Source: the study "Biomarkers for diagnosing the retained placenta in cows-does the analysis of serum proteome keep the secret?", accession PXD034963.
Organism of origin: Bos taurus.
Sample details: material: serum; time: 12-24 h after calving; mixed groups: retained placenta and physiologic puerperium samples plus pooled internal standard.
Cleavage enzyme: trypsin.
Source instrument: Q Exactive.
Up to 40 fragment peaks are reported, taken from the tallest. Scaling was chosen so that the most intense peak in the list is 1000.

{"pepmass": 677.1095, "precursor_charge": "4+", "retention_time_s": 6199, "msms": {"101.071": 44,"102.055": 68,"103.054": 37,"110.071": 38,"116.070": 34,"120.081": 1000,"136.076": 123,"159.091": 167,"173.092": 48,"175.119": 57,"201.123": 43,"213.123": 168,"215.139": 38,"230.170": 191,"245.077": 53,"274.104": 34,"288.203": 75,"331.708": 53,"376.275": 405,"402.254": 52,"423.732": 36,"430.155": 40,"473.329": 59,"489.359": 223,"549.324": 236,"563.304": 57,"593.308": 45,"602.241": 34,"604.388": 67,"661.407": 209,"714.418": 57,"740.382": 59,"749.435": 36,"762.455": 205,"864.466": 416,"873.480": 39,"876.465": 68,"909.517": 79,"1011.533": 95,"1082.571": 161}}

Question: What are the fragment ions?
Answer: 376.275 y1 +K[TMT6plex], 489.359 y2 +I, 604.388 y3 +D, 661.407 y4 +G, 762.455 y5 +T, 909.517 y6 +F, 402.254 b2 +[TMT6plex]-TA, 549.324 b3 +F, 749.435 b5 +IS, 864.466 b6 +D, 1011.533 b7 +F, 1082.571 b8 +A, 173.092 internal-TA, 201.123 internal-IS, 215.139 internal-IT, 245.077 internal-DE, 274.104 internal-TGD, 430.155 internal-ADEN, 102.055 E immonium, 120.081 F immonium, 230.170 whole tag

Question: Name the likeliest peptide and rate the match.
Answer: [TMT6plex]-TAFISDFAITADENAFTGDIK[TMT6plex] [high, 99%]

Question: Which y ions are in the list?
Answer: y1, y2, y3, y4, y5 and y6.

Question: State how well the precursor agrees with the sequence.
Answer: m/z calculated: 677.1073. Resulting error: +3.2 ppm.